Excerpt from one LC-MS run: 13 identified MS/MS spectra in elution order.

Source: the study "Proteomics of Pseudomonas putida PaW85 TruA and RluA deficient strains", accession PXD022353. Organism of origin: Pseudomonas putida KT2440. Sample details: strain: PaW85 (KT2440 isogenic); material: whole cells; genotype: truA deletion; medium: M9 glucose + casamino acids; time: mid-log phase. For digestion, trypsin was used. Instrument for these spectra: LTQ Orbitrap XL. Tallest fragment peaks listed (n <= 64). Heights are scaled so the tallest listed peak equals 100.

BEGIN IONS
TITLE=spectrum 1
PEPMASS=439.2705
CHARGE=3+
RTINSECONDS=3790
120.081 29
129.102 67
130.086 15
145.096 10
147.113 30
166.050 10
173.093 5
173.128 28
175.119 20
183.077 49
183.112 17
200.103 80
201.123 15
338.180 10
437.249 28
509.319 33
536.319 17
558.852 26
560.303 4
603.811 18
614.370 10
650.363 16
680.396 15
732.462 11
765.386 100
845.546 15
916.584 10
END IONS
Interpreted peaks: 147.113 = y1+ +K | 732.462 = y6+ | 845.546 = y7+ +L | 916.584 = y8+ +A | 509.319 = y9++ +T | 558.852 = y10++ +V | 200.103 = b2+ +AQ | 129.102 = y1-H2O+ | 130.086 = y1-NH3+ | 614.370 = y11-NH3++ | 183.077 = b2-NH3+ | 145.096 = int. TA-CO | 173.093 = int. TA | 173.128 = int. VT-CO | 183.112 = int. VT-H2O | 201.123 = int. VT
Putative peptide: AQVTALDTLKKK (secure)
Calculated mass: 1314.7871 Da
Intensity explained: 61%
Another precursor seems to contribute: LDNVVYR (2+, m/z 439.74): 175.119 = y1+ | 338.180 = y2+ | 437.249 = y3+ | 536.319 = y4+ | 650.363 = y5+ | 765.386 = y6+

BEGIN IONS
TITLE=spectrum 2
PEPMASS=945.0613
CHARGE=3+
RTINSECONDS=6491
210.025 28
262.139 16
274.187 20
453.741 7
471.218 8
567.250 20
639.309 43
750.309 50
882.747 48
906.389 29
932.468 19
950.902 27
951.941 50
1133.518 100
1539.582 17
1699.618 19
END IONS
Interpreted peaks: 262.139 = y2+ +DK | 750.309 = y6+ | 906.389 = y8+ +GV | 1539.582 = y14+ | 1699.618 = y15+ +C[Carbamidomethyl] | 471.218 = b5+ | 639.309 = b7+ +PA
Putative peptide: QAEAAPAPVAEVC[Carbamidomethyl]SDSDNDGVC[Carbamidomethyl]DNVDK (probable)
Calculated mass: 2832.1814 Da
Intensity explained: 36%

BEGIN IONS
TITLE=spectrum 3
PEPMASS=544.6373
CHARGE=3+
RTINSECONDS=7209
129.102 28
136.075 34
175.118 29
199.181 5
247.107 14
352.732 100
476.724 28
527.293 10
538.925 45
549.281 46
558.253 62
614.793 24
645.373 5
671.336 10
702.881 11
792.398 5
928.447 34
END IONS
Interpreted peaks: 175.118 = y1+ +R | 352.732 = y5++ | 645.373 = y11++ | 702.881 = y12++ +D | 527.293 = b5+ | 928.447 = b9+
Putative peptide: ARDLAGQTDLLFRR (probable)
Calculated mass: 1630.8903 Da
Intensity explained: 38%

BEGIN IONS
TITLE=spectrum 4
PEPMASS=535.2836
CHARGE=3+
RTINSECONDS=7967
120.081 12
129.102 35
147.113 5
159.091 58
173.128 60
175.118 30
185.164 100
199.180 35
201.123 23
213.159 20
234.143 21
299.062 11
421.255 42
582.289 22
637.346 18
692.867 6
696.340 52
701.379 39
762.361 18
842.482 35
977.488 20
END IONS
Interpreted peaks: 147.113 = y1+ +K | 234.143 = y2+ +S | 762.361 = y7+ | 977.488 = y9+ +SK | 582.289 = y10++ +W | 696.340 = y12++ +DL | 213.159 = b2+ +VI | 842.482 = b7+ | 129.102 = y1-H2O+ | 185.164 = a2+ | 159.091 = W immonium
Putative peptide: VIDLWSKANDEVSK (probable)
Calculated mass: 1602.8253 Da
Intensity explained: 58%

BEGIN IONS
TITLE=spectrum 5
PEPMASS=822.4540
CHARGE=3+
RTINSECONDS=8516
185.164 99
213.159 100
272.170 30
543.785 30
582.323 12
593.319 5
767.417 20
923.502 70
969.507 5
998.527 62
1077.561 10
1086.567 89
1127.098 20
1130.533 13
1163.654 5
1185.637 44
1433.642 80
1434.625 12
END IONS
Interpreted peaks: 767.417 = y6+ | 923.502 = y8+ +GV | 1086.567 = y9+ +Y | 543.785 = y9++ | 1185.637 = y10+ +V | 593.319 = y10++ | 998.527 = y19++ | 1077.561 = y21++ +SA | 1127.098 = y22++ +V | 213.159 = b2+ +VI | 582.323 = b13-H2O++ | 185.164 = a2+
Putative peptide: VIVSAPAKGADATVVYGVNHDILR (probable)
Calculated mass: 2464.3438 Da
Intensity explained: 79%

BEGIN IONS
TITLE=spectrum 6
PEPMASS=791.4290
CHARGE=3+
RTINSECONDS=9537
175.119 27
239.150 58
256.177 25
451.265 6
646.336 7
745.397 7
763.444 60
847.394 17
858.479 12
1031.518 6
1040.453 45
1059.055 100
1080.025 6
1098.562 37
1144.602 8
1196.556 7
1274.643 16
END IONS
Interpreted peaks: 175.119 = y1+ +R | 451.265 = y3+ +YL | 763.444 = y14++ | 1059.055 = y19++ | 256.177 = b2+ +VR | 847.394 = b7+ | 1031.518 = b9+ +AL | 1144.602 = b10+ +L | 1098.562 = y10-NH3+ | 239.150 = b2-NH3+
Putative peptide: VRPESYDALLIPGGRAPEYLR (probable)
Calculated mass: 2371.2648 Da
Intensity explained: 78%

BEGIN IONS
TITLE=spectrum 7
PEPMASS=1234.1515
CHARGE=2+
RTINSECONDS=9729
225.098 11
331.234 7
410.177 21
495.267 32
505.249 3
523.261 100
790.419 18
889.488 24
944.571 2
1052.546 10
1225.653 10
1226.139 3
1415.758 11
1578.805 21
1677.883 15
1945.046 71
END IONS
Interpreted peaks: 331.234 = y3+ +LAK | 944.571 = y9+ | 1415.758 = y14+ | 1578.805 = y15+ +Y | 1677.883 = y16+ +V | 1945.046 = y19+ +PAV | 225.098 = b2+ +HS | 410.177 = b4+ +AN | 523.261 = b5+ +I | 790.419 = b8+ +PAV | 889.488 = b9+ +V | 1052.546 = b10+ +Y | 505.249 = b5-H2O+ | 495.267 = a5+ | 1225.653 = precursor-NH3++
Putative peptide: HSANIPAVVYGGNQDAQSLTILAK (probable)
Calculated mass: 2466.2867 Da
Intensity explained: 99%

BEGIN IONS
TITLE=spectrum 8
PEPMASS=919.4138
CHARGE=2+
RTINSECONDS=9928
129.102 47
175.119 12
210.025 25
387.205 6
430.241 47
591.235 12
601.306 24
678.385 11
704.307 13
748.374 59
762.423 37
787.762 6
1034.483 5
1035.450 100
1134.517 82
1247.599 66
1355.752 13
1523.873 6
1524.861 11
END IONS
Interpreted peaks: 175.119 = y1+ +R | 430.241 = y4+ +PAS | 601.306 = y6+ +GN | 748.374 = y7+ +F | 1035.450 = y10+ +DGD | 1134.517 = y11+ +V | 1247.599 = y12+ +L | 704.307 = b6+ | 387.205 = int. C[Carbamidomethyl]LL
Putative peptide: MADC[Carbamidomethyl]LLVDGDFGNPASR (probable)
Calculated mass: 1836.8135 Da
Intensity explained: 70%

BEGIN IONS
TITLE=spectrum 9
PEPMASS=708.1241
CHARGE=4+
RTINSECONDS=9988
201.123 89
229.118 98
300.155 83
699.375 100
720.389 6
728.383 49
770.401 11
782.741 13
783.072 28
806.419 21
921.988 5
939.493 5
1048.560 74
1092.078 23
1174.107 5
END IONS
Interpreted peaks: 720.389 = y6+ | 921.988 = y16++ | 699.375 = y19+++ +PGV | 1092.078 = y20++ +S | 728.383 = y20+++ | 782.741 = y21+++ +Y | 806.419 = y22+++ +A | 229.118 = b2+ +DL | 300.155 = b3+ +A | 201.123 = a2+ | 783.072 = y21+++ isotope
Putative peptide: DLALAYSPGVAEPVREIGRDPELAYK (probable)
Calculated mass: 2828.4709 Da
Intensity explained: 84%

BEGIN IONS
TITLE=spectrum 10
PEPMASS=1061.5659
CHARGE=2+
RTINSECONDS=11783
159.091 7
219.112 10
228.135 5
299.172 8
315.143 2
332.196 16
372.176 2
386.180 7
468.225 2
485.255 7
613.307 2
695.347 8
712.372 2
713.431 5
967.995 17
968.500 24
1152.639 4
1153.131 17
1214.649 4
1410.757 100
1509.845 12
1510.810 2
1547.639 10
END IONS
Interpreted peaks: 713.431 = y7+ | 1214.649 = y12+ | 1410.757 = y14+ +PV | 1509.845 = y15+ +V | 228.135 = b2+ +QV | 299.172 = b3+ +A | 485.255 = b4+ +W | 613.307 = b5+ +Q | 712.372 = b6+ +V | 468.225 = b4-NH3+ | 695.347 = b6-NH3+ | 315.143 = int. WQ | 386.180 = int. AWQ | 159.091 = W immonium
Putative peptide: QVAWQVPVGTVEDTGPLGIR (probable)
Calculated mass: 2121.1219 Da
Intensity explained: 63%

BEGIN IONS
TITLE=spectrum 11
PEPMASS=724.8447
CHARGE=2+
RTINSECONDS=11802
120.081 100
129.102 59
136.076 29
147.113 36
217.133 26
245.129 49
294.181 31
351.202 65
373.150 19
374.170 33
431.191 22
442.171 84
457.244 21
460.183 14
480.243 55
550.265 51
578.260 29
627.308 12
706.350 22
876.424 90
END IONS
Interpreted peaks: 147.113 = y1+ +K | 294.181 = y2+ +F | 457.244 = y3+ +Y | 876.424 = y7+ | 373.150 = b3+ +[Gln->pyro-Glu]-QNF | 460.183 = b4+ +S | 129.102 = y1-H2O+ | 442.171 = b4-H2O+ | 120.081 = F immonium | 136.076 = Y immonium
Putative peptide: [Gln->pyro-Glu]-QNFSIGQAYYFK (secure)
Calculated mass: 1447.6772 Da
Intensity explained: 57%

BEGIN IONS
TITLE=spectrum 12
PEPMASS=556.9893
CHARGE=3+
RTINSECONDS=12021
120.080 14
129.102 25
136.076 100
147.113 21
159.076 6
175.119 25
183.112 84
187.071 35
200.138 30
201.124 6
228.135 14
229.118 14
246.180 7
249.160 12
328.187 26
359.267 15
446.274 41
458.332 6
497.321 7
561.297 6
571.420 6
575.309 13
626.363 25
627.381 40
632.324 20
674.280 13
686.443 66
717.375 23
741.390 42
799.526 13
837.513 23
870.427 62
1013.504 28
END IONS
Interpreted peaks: 147.113 = y1+ +K | 246.180 = y2+ +V | 359.267 = y3+ +L | 458.332 = y4+ +V | 571.420 = y5+ +L | 686.443 = y6+ +D | 799.526 = y7+ +L | 497.321 = b4+ | 249.160 = b4++ | 626.363 = b5+ +E | 741.390 = b6+ +D | 870.427 = b7+ +E | 129.102 = y1-H2O+ | 328.187 = int. DLV
Putative peptide: LRNLEDELDLVLVK (secure)
Calculated mass: 1667.9458 Da
Intensity explained: 38%

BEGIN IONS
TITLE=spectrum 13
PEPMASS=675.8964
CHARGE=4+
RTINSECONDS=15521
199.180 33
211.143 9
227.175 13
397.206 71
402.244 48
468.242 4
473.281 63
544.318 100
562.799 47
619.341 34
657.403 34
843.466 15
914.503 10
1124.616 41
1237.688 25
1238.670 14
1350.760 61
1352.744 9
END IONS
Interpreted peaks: 402.244 = y4+ | 473.281 = y5+ +A | 544.318 = y6+ +A | 657.403 = y7+ +L | 843.466 = y9+ +DA | 914.503 = y10+ +A | 1237.688 = y24++ | 227.175 = b2+ +IL | 1350.760 = b12+ | 199.180 = a2+ | 211.143 = int. LP | 397.206 = int. PLAD | 468.242 = int. PLADA
Putative peptide: ILPVITIAREEDILPLADALAAGGIR (probable)
Calculated mass: 2699.5586 Da
Intensity explained: 77%